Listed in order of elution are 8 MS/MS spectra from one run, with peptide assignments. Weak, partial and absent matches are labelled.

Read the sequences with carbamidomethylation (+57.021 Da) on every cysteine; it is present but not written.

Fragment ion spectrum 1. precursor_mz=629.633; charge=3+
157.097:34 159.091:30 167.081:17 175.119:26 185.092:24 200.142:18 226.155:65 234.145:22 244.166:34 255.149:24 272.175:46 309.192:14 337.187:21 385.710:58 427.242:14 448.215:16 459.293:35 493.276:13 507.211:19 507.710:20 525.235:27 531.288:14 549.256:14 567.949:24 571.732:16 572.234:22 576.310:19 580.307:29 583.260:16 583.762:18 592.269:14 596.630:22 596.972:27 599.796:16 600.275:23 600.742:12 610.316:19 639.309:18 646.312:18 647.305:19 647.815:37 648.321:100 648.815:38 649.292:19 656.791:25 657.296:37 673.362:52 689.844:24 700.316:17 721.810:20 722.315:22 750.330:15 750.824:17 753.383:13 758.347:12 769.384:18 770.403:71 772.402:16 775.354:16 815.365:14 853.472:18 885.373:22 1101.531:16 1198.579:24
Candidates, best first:
#1 SPGEAKS(ph)PAEPKSPAEPK 0.65
#2 S(ph)PGEAKSPAEPKSPAEPK 0.25
Fragment annotation for the first candidate:
157.097 34 a2
159.091 30 ?
167.081 17 b2-H2O
175.119 26 ?
185.092 24 b2
200.142 18 ?
226.155 65 y2-H2O
234.145 22 ?
244.166 34 y2
255.149 24 ?
272.175 46 ?
309.192 14 ?
337.187 21 ?
385.710 58 ?
427.242 14 y8²⁺
448.215 16 ?
459.293 35 ?
493.276 13 ?
507.211 19 ?
507.710 20 ?
525.235 27 ?
531.288 14 ?
549.256 14 ?
567.949 24 ?
571.732 16 ?
572.234 22 ?
576.310 19 ?
580.307 29 ?
583.260 16 ?
583.762 18 ?
592.269 14 ?
596.630 22 ?
596.972 27 precursor-H3PO4³⁺
599.796 16 ?
600.275 23 ?
600.742 12 ?
610.316 19 y6-H2O
639.309 18 b7-H3PO4
646.312 18 ?
647.305 19 ?
647.815 37 ?
648.321 100 ?
648.815 38 ?
649.292 19 ?
656.791 25 ?
657.296 37 ?
673.362 52 ?
689.844 24 ?
700.316 17 ?
721.810 20 ?
722.315 22 b14²⁺
750.330 15 ?
750.824 17 ?
753.383 13 ?
758.347 12 ?
769.384 18 ?
770.403 71 ?
772.402 16 ?
775.354 16 ?
815.365 14 ?
853.472 18 y8
885.373 22 ?
1101.531 16 ?
1198.579 24 ?

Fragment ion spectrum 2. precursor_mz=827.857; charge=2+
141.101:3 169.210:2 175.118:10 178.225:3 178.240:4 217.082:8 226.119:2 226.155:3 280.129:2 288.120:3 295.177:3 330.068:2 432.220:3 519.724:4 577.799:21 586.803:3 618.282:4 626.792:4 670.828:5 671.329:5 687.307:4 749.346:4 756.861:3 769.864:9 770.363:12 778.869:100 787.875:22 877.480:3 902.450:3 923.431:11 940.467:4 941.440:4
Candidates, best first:
#1 SEADTLPRS(ph)GEQER 0.95
Residues whose order the peaks leave open: S1-E2, T5-L6, P7-S9, G10-E11, Q12-E13
Fragment annotation:
141.101 3 ?
169.210 2 ?
175.118 10 y1
178.225 3 ?
178.240 4 ?
217.082 8 b2
226.119 2 ?
226.155 3 ?
280.129 2 ?
288.120 3 b3
295.177 3 ?
330.068 2 ?
432.220 3 y3
519.724 4 y8²⁺
577.799 21 y10-H3PO4²⁺
586.803 3 ?
618.282 4 y5
626.792 4 y10²⁺
670.828 5 y12-H3PO4²⁺
671.329 5 y12-H3PO4²⁺ iso1
687.307 4 y6-H3PO4
749.346 4 ?
756.861 3 ?
769.864 9 ?
770.363 12 ?
778.869 100 precursor-H3PO4²⁺
787.875 22 ?
877.480 3 ?
902.450 3 ?
923.431 11 ?
940.467 4 y8-H3PO4
941.440 4 ?

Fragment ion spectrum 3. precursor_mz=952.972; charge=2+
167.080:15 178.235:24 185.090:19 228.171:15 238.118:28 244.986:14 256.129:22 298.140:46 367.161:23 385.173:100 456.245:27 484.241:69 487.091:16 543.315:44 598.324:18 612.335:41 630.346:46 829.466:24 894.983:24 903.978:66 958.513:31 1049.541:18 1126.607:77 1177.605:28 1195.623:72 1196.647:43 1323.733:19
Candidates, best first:
#1 SPAEVKS(ph)PAEAKSPAEVK 0.99
Residues whose order the peaks leave open: S1-P2, P8-A9, A11-K12, P14-K18
Fragment annotation:
167.080 15 b2-H2O
178.235 24 ?
185.090 19 b2
228.171 15 y2-H2O
238.118 28 b3-H2O
244.986 14 ?
256.129 22 b3
298.140 46 PAE internal
367.161 23 b4-H2O
385.173 100 b4
456.245 27 a5
484.241 69 b5
487.091 16 ?
543.315 44 y5
598.324 18 y12-H3PO4²⁺
612.335 41 b6
630.346 46 y6
829.466 24 y8
894.983 24 ?
903.978 66 precursor-H3PO4²⁺
958.513 31 y9
1049.541 18 b11-H3PO4
1126.607 77 y11
1177.605 28 b12-H3PO4
1195.623 72 y12-H3PO4
1196.647 43 ?
1323.733 19 y13-H3PO4

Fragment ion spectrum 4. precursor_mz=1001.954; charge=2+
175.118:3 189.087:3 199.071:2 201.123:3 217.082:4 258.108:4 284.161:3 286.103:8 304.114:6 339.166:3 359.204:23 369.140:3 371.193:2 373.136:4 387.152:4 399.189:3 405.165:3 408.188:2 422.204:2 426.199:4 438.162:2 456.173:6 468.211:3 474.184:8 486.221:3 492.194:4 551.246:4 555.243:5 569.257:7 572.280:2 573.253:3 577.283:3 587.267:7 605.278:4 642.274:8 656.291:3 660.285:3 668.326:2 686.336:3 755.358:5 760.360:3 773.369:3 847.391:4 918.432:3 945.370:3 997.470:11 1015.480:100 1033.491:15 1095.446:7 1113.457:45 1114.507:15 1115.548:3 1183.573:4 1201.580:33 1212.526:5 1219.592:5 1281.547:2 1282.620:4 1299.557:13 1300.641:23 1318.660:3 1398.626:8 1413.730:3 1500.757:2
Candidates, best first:
#1 TSSESIVSVPASSTSGS(ph)PSR 0.75
#2 TSSESIVSVPASSTS(ph)GSPSR 0.15
Fragment annotation for the first candidate:
175.118 3 y1
189.087 3 b2
199.071 2 SE-H2O internal
201.123 3 SI internal
217.082 4 SE internal
258.108 4 b3-H2O
284.161 3 SVP internal
286.103 8 SSE-H2O internal
304.114 6 SSE internal
339.166 3 ?
359.204 23 y3
369.140 3 ?
371.193 2 ?
373.136 4 ?
387.152 4 b4-H2O
399.189 3 ?
405.165 3 b4
408.188 2 ?
422.204 2 ?
426.199 4 ?
438.162 2 ?
456.173 6 ?
468.211 3 ?
474.184 8 b5-H2O
486.221 3 ?
492.194 4 b5
551.246 4 ?
555.243 5 ?
569.257 7 ?
572.280 2 y6-H3PO4
573.253 3 ?
577.283 3 a6
587.267 7 b6-H2O
605.278 4 b6
642.274 8 ?
656.291 3 ?
660.285 3 ?
668.326 2 ?
686.336 3 b7-H2O
755.358 5 ?
760.360 3 y8-H3PO4
773.369 3 b8-H2O
847.391 4 y9-H3PO4
918.432 3 y10-H3PO4
945.370 3 y9
997.470 11 ?
1015.480 100 y11-H3PO4
1033.491 15 ?
1095.446 7 y11-H2O
1113.457 45 y11
1114.507 15 ?
1115.548 3 ?
1183.573 4 ?
1201.580 33 y13-H3PO4
1212.526 5 y12
1219.592 5 ?
1281.547 2 y13-H2O
1282.620 4 ?
1299.557 13 y13
1300.641 23 y14-H3PO4
1318.660 3 ?
1398.626 8 y14
1413.730 3 y15-H3PO4
1500.757 2 y16-H3PO4

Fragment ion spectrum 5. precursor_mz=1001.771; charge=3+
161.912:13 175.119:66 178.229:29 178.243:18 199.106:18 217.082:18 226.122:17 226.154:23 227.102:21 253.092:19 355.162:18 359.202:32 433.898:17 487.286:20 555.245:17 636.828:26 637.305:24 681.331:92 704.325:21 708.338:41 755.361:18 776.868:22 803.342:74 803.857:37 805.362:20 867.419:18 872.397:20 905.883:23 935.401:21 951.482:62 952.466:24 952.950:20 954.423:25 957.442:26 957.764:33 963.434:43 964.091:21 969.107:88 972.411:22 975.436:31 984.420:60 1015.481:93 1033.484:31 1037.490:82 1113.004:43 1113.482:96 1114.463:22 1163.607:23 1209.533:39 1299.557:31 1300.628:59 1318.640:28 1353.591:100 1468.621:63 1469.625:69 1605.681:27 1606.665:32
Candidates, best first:
#1 TPEGRAS(ph)PALGSGHHDGSGDSLEMSSLDR 0.80
#2 T(ph)PEGRASPALGSGHHDGSGDSLEMSSLDR 0.10
Fragment annotation for the first candidate:
161.912 13 ?
175.119 66 y1
178.229 29 ?
178.243 18 ?
199.106 18 b2
217.082 18 ?
226.122 17 ?
226.154 23 ?
227.102 21 PE internal
253.092 19 HD internal
355.162 18 ?
359.202 32 ?
433.898 17 ?
487.286 20 ?
555.245 17 ?
636.828 26 ?
637.305 24 ?
681.331 92 b7-H3PO4
704.325 21 ?
708.338 41 y6
755.361 18 ?
776.868 22 b16-H3PO4²⁺
803.342 74 y15²⁺
803.857 37 ?
805.362 20 ?
867.419 18 ?
872.397 20 ?
905.883 23 ?
935.401 21 ?
951.482 62 ?
952.466 24 ?
952.950 20 ?
954.423 25 ?
957.442 26 ?
957.764 33 ?
963.434 43 ?
964.091 21 ?
969.107 88 precursor-H3PO4³⁺
972.411 22 y19²⁺
975.436 31 ?
984.420 60 ?
1015.481 93 ?
1033.484 31 ?
1037.490 82 y9
1113.004 43 y22²⁺
1113.482 96 ?
1114.463 22 ?
1163.607 23 ?
1209.533 39 y11
1299.557 31 ?
1300.628 59 b14-H3PO4
1318.640 28 ?
1353.591 100 y13
1468.621 63 y14
1469.625 69 y14 iso1
1605.681 27 y15
1606.665 32 ?

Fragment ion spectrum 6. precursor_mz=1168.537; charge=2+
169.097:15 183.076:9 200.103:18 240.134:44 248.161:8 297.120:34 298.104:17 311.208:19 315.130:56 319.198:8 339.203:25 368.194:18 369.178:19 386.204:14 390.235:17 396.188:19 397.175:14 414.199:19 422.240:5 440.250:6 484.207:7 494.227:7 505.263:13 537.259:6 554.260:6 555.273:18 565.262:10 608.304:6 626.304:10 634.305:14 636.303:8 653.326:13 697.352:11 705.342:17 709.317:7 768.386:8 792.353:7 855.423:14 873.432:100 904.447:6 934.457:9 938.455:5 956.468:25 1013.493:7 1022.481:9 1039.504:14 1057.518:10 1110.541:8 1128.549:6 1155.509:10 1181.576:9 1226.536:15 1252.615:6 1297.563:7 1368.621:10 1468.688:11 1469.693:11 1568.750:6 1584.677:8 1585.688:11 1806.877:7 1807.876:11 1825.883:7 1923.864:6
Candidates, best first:
#1 QADVPAAVTDAAATT(ph)PAAEDAATK 0.95
Residues whose order the peaks leave open: Q1-A2, P5-A7, T9-A11, T14-T15, P16-A17, T23-K24
Fragment annotation:
169.097 15 PA internal
183.076 9 b2-NH3
200.103 18 b2
240.134 44 PAA internal
248.161 8 y2
297.120 34 b3-H2O
298.104 17 b3-NH3
311.208 19 ?
315.130 56 b3
319.198 8 y3
339.203 25 VPAA internal
368.194 18 ?
369.178 19 PAAE internal
386.204 14 a4
390.235 17 y4
396.188 19 b4-H2O
397.175 14 b4-NH3
414.199 19 b4
422.240 5 ?
440.250 6 PAAVT internal
484.207 7 PAAED internal
494.227 7 b5-NH3
505.263 13 y5
537.259 6 ?
554.260 6 ?
555.273 18 ?
565.262 10 b6-NH3
608.304 6 ?
626.304 10 ?
634.305 14 y6
636.303 8 b7-NH3
653.326 13 b7
697.352 11 ?
705.342 17 y7
709.317 7 ?
768.386 8 ?
792.353 7 ?
855.423 14 y9-H2O
873.432 100 y9
904.447 6 ?
934.457 9 ?
938.455 5 ?
956.468 25 y10-H3PO4
1013.493 7 ?
1022.481 9 b11-NH3
1039.504 14 b11
1057.518 10 y11-H3PO4
1110.541 8 b12
1128.549 6 y12-H3PO4
1155.509 10 ?
1181.576 9 b13
1226.536 15 y12
1252.615 6 ?
1297.563 7 y13
1368.621 10 ?
1468.688 11 ?
1469.693 11 ?
1568.750 6 ?
1584.677 8 y16
1585.688 11 y16 iso1
1806.877 7 ?
1807.876 11 ?
1825.883 7 ?
1923.864 6 ?

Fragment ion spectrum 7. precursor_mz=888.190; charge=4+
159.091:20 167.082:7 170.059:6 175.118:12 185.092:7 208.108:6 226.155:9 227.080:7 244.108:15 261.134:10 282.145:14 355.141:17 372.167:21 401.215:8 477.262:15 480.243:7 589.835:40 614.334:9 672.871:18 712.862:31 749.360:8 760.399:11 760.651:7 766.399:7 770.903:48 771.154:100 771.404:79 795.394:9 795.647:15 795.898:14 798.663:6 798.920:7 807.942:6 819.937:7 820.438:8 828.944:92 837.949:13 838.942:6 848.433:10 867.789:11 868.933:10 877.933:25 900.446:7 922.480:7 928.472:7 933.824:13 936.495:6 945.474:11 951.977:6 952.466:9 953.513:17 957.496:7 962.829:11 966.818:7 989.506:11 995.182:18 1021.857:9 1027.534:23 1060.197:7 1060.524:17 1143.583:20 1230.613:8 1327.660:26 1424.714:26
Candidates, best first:
#1 WGQPPSPTPVPRPPDADPNTPS(ph)PKPLEGRPER 0.85
Residues whose order the peaks leave open: W1-G2, P4-T8, P9-D17, P18-S22, P23-K24, P25-E27, G28-R29, P30-E31
Fragment annotation:
159.091 20 Imm-W
167.082 7 PS-H2O internal
170.059 6 ?
175.118 12 y1
185.092 7 PS internal
208.108 6 ?
226.155 9 PK internal
227.080 7 ?
244.108 15 b2
261.134 10 ?
282.145 14 PPS internal
355.141 17 b3-NH3
372.167 21 b3
401.215 8 y3
477.262 15 y8²⁺
480.243 7 PPSPT internal
589.835 40 y10²⁺
614.334 9 y5
672.871 18 y12-H3PO4²⁺
712.862 31 y12-H2O²⁺
749.360 8 ?
760.399 11 ?
760.651 7 ?
766.399 7 ?
770.903 48 ?
771.154 100 ?
771.404 79 ?
795.394 9 y29⁴⁺
795.647 15 y29⁴⁺ iso1
795.898 14 y29⁴⁺ iso2
798.663 6 ?
798.920 7 ?
807.942 6 ?
819.937 7 ?
820.438 8 ?
828.944 92 y15-H3PO4²⁺
837.949 13 ?
838.942 6 ?
848.433 10 ?
867.789 11 ?
868.933 10 y15-H2O²⁺
877.933 25 y15²⁺
900.446 7 y24³⁺
922.480 7 ?
928.472 7 ?
933.824 13 ?
936.495 6 y8-NH3
945.474 11 ?
951.977 6 ?
952.466 9 ?
953.513 17 y8
957.496 7 ?
962.829 11 ?
966.818 7 ?
989.506 11 ?
995.182 18 ?
1021.857 9 ?
1027.534 23 ?
1060.197 7 y29³⁺
1060.524 17 y29³⁺ iso1
1143.583 20 ?
1230.613 8 ?
1327.660 26 y11-H2O
1424.714 26 y12-H2O

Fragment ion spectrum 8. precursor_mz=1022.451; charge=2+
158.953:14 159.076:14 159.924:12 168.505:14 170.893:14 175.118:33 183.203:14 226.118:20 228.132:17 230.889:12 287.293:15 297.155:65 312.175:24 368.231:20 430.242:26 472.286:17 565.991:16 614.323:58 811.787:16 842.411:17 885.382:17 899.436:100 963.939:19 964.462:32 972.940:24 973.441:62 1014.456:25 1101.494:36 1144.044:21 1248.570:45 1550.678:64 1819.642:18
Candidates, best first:
#1 INS(ph)VSSQFSDGPMPSPSAR 0.95
Residues whose order the peaks leave open: I1-N2, S3-V4, S5-Q7, P12-M13, P14-S15, P16-A18
Fragment annotation:
158.953 14 ?
159.076 14 SA internal
159.924 12 ?
168.505 14 ?
170.893 14 ?
175.118 33 y1
183.203 14 ?
226.118 20 ?
228.132 17 b2
230.889 12 ?
287.293 15 ?
297.155 65 b3-H3PO4
312.175 24 ?
368.231 20 ?
430.242 26 y4
472.286 17 ?
565.991 16 ?
614.323 58 y6
811.787 16 ?
842.411 17 y8
885.382 17 ?
899.436 100 y9
963.939 19 ?
964.462 32 ?
972.940 24 ?
973.441 62 precursor-H3PO4²⁺
1014.456 25 y10
1101.494 36 y11
1144.044 21 ?
1248.570 45 y12
1550.678 64 y15
1819.642 18 ?

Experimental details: The origin of the sample is Mus musculus. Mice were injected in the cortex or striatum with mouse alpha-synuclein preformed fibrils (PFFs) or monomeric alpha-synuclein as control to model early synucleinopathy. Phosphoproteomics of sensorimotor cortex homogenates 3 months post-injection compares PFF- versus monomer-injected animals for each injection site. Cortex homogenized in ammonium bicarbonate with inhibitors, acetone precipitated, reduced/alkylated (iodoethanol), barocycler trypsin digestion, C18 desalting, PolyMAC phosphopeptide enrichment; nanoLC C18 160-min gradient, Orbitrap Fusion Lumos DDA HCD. Sample details: strain: C57; material: sensorimotor cortex homogenate; treatment: alpha-synuclein preformed fibrils; time: 3 months post-injection; extract: phosphopeptide enrichment (PolyMAC). The digesting enzyme was trypsin. Instrument and fragmentation method: Orbitrap Fusion Lumos, HCD.